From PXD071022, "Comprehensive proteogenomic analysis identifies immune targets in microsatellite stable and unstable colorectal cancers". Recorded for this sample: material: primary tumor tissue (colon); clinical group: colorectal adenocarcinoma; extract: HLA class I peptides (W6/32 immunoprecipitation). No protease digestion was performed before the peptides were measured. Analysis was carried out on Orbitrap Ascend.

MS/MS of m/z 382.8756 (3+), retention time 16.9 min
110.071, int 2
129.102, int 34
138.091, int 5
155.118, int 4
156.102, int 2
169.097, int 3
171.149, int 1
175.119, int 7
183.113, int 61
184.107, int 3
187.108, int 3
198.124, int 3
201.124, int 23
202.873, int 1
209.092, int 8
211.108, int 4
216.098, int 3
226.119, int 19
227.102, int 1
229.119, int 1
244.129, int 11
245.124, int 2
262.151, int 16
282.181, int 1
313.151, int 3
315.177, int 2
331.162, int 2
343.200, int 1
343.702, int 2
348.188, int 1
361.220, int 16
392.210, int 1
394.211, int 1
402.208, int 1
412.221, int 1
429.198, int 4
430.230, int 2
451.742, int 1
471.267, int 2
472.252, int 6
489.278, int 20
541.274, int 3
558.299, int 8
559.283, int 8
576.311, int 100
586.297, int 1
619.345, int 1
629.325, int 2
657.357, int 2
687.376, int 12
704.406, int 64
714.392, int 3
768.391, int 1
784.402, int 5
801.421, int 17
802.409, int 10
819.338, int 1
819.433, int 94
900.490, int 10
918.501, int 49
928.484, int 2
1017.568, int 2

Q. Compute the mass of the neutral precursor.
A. 1145.605 Da, the result of (m/z minus 1.00728) times 3.

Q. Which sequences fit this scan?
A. EVVDKSQVSR
Assignment confidence: very high
Could also be: none

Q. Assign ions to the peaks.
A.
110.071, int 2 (n/a)
129.102, int 34 (n/a)
138.091, int 5 (n/a)
155.118, int 4 (n/a)
156.102, int 2 (n/a)
169.097, int 3 (int. VS-H2O)
171.149, int 1 (n/a)
175.119, int 7 (y1)
183.113, int 61 (n/a)
184.107, int 3 (n/a)
187.108, int 3 (int. VS)
198.124, int 3 (n/a)
201.124, int 23 (a2)
202.873, int 1 (n/a)
209.092, int 8 (n/a)
211.108, int 4 (b2-H2O)
216.098, int 3 (int. SQ)
226.119, int 19 (n/a)
227.102, int 1 (n/a)
229.119, int 1 (b2)
244.129, int 11 (int. DK)
245.124, int 2 (y2-NH3)
262.151, int 16 (y2)
282.181, int 1 (n/a)
313.151, int 3 (int. DKS-H2O)
315.177, int 2 (n/a)
331.162, int 2 (int. DKS)
343.200, int 1 (int. VDK)
343.702, int 2 (y6-H2O^2)
348.188, int 1 (n/a)
361.220, int 16 (y3)
392.210, int 1 (n/a)
394.211, int 1 (n/a)
402.208, int 1 (n/a)
412.221, int 1 (n/a)
429.198, int 4 (n/a)
430.230, int 2 (int. VDKS)
451.742, int 1 (n/a)
471.267, int 2 (y4-H2O)
472.252, int 6 (y4-NH3)
489.278, int 20 (y4)
541.274, int 3 (n/a)
558.299, int 8 (y5-H2O)
559.283, int 8 (y5-NH3)
576.311, int 100 (y5)
586.297, int 1 (n/a)
619.345, int 1 (n/a)
629.325, int 2 (n/a)
657.357, int 2 (n/a)
687.376, int 12 (y6-NH3)
704.406, int 64 (y6)
714.392, int 3 (n/a)
768.391, int 1 (b7-H2O)
784.402, int 5 (n/a)
801.421, int 17 (y7-H2O)
802.409, int 10 (y7-NH3)
819.338, int 1 (n/a)
819.433, int 94 (y7)
900.490, int 10 (y8-H2O)
918.501, int 49 (y8)
928.484, int 2 (n/a)
1017.568, int 2 (y9)

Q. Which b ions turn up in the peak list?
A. b2.